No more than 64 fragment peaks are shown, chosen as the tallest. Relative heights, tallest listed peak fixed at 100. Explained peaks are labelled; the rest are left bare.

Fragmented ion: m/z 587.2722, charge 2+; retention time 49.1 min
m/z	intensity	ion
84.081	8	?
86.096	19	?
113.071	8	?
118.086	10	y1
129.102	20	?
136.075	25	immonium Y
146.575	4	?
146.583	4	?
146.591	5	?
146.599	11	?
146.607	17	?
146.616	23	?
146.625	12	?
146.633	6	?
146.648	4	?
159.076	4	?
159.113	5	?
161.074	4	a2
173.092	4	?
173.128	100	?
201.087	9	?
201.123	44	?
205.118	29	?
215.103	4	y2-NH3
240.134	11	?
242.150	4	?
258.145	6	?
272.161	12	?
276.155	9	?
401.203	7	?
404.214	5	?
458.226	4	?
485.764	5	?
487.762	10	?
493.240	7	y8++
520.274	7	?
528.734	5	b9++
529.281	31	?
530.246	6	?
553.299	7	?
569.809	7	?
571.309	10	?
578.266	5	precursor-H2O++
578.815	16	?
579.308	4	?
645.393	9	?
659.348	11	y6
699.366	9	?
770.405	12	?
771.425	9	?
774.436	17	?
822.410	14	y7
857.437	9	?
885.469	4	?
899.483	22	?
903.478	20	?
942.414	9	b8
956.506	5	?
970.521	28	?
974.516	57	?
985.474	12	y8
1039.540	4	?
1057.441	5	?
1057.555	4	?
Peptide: GMYYGRDVNV (good, 90%)
Error: +1.2 ppm
Bond coverage: 5 of 9
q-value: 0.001
From protein: Ribosomal oxygenase 2 (RIOX2, Q8IUF8)
Position in protein: 93-102
Protein's organism: Homo sapiens
Order taken from the database: G1-M2, G5-V8
Probably co-isolated: SLAEEKLQASV, charge 2, m/z 587.82; its peaks: 201.12 [b2], 205.12 [y2], 272.16 [b3], 276.16 [y3], 401.20 [b4], 404.21 [y4], 530.25 [b5], 645.39 [y6], 771.43 [b7], 774.44 [y7], 899.48 [b8], 903.48 [y8], 970.52 [b9], 974.52 [y9], 1057.56 [b10]

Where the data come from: The specimen is from Homo sapiens. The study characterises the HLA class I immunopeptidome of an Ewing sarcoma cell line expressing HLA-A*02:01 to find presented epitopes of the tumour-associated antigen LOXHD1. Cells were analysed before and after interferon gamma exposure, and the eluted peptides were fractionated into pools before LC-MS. Note that the peptides were measured with no protease digestion. The peptide ions were fragmented by HCD; the mass spectrometer was Orbitrap Fusion.